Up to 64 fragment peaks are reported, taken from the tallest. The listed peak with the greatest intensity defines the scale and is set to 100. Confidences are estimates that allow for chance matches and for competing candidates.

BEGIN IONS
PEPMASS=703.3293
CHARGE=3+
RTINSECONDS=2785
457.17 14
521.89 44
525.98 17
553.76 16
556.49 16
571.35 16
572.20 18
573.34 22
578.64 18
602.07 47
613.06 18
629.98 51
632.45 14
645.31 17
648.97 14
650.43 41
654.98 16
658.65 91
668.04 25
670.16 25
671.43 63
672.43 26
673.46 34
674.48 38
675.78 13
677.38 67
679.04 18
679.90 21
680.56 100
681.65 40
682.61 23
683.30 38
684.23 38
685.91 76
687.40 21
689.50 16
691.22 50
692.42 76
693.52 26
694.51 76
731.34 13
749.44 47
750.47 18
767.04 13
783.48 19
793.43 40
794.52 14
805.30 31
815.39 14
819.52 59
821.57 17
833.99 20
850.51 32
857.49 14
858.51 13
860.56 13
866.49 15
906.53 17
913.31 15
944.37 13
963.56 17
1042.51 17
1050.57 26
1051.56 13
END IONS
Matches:
#1 KH(+57.02)NNC(+57.02)MAEC(+57.02)LTPTIYAK, 10%
#2 K(+57.02)HNNC(+57.02)MAEC(+57.02)LTPTIYAK, 10%
#3 (+57.02)-KHNNC(+57.02)MAEC(+57.02)LTPTIYAK, 5%
#4 KHNNC(+57.02)M(+57.02)AEC(+57.02)LTPTIYAK, 5%
Observed mass: 2106.966 Da
Peaks accounted for for the first candidate: y6 = 692.42; y7 = 793.43; y8 = 906.53; b7 = 913.31; b7++ = 457.17; b8 = 1042.51; b8++ = 521.89; b9++ = 602.07; b10++ = 658.65; y6 isotope = 693.52; y7 isotope = 794.52

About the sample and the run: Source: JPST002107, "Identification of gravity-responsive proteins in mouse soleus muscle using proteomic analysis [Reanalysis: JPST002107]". The sample originates from Mus musculus. Experimental condition: strain: C57BL/6J; material: soleus muscle; treatment: hypergravity. Proteolysis: trypsin. Mass spectrometer: LTQ Orbitrap Elite. Fragment m/z values are accurate only to about 0.5.